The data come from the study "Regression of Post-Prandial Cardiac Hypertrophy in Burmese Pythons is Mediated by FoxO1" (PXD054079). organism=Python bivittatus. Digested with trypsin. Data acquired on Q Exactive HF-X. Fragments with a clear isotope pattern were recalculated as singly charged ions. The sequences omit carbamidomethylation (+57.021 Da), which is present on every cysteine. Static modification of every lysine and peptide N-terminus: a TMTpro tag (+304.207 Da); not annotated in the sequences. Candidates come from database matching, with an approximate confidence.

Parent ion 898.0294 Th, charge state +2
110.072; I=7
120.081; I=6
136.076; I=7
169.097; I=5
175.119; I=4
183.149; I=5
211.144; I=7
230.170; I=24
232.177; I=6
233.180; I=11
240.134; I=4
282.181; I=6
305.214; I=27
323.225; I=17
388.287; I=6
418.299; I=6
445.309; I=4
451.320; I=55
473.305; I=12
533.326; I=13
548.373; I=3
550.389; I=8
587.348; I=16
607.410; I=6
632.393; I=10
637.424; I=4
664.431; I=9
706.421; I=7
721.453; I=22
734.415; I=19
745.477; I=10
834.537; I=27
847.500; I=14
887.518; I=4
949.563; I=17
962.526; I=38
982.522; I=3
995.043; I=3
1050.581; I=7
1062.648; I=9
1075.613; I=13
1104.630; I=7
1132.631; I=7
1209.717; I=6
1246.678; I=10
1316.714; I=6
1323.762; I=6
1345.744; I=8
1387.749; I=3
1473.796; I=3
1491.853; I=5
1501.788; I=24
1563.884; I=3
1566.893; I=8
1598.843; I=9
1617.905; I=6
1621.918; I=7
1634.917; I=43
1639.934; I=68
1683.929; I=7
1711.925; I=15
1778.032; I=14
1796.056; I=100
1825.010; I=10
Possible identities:
#1 LDVIYSYSVK (90%)
PTMs: only the fixed ones
Molecular formula: C72[13C]14H137N13[15N]4O23
Calculated mass: 1794.0424 Da
Precursor error: +1.0 ppm
Bonds covered: 8 of 9
Species: Python bivittatus
Neutral mass: 1794.044 Da
Residues whose order the peaks leave open: S6-Y7
Ions assigned: imm Y = 136.076, whole tag = 305.214, b1 = 418.299, y1 = 451.320, b2 = 533.326, y2 = 550.389, b3 = 632.393, y3 = 637.424, b4 = 745.477, y5 = 887.518, y6 = 1050.581